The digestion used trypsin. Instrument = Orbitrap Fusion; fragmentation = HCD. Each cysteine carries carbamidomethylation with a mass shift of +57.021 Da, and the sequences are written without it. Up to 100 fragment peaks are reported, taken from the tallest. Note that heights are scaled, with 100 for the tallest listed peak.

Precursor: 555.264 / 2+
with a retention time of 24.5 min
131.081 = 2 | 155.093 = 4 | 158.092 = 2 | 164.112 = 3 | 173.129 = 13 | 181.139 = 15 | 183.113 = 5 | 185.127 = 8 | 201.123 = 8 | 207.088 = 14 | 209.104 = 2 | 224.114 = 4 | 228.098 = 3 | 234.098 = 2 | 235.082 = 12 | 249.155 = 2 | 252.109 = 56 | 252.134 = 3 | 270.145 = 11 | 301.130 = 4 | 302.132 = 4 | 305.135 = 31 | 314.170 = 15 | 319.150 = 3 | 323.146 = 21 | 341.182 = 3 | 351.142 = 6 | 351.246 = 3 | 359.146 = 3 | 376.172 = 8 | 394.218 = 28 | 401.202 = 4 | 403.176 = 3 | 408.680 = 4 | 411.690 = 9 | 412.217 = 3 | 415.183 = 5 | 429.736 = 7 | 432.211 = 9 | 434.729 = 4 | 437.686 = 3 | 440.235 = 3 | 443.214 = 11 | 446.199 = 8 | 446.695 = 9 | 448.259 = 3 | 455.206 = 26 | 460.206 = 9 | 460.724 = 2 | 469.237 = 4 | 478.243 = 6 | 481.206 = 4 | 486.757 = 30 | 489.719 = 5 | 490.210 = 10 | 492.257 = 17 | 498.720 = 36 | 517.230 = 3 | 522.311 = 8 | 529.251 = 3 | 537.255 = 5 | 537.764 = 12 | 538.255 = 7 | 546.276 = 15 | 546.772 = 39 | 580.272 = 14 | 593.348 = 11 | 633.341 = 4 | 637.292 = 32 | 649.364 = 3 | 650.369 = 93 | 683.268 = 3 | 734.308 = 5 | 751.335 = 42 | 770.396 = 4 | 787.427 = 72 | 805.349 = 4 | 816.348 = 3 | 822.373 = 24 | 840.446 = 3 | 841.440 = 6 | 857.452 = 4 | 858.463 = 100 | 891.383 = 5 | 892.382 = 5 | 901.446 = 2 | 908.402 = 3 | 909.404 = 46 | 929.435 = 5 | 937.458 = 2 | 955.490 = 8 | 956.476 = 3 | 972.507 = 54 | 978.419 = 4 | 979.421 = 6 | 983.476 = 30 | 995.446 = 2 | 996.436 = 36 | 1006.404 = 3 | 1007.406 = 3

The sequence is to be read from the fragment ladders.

With m/z 555.264 and charge 2+, the precursor has a neutral mass of 1108.513 Da.

From a start of water plus a proton (19.018), the y ions read from the C-terminal end:
y1 185.127: +166.109 = R(+10.01)
y2 314.170: +129.043 = E
y3 443.214: +129.044 = E
y4 580.272: +137.058 = H
y5 637.292: +57.020 = G
y6 751.335: +114.043 = N
y7 822.373: +71.038 = A
y8 909.404: +87.031 = S
y9 996.436: +87.032 = S
Last y -> MH+ (whole peptide): 113.08 = L/I

LSSANGHEER[+10.0083] matches; calculated mass 1108.514 Da. The mass differences alone cannot distinguish L from I.

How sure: 0.99
Matched peaks: a(2)+ 173.129, b(2)-H2O+ 183.113, y(1)+ 185.127, b(2)+ 201.123, b(3)-H2O+ 270.145, y(2)+ 314.170, y(5)++ 319.150, b(4)-H2O+ 341.182, y(6)++ 376.172, y(7)-NH3++ 403.176, y(7)++ 411.690, y(3)+ 443.214, y(8)-H2O++ 446.199, y(8)-NH3++ 446.695, y(8)++ 455.206, y(9)-H2O++ 489.719, y(9)-NH3++ 490.210, y(9)++ 498.720, y(4)+ 580.272, y(5)+ 637.292, y(6)-NH3+ 734.308, y(6)+ 751.335, y(7)-NH3+ 805.349, y(7)+ 822.373, y(8)-NH3+ 892.382, y(8)+ 909.404, y(9)-H2O+ 978.419, y(9)+ 996.436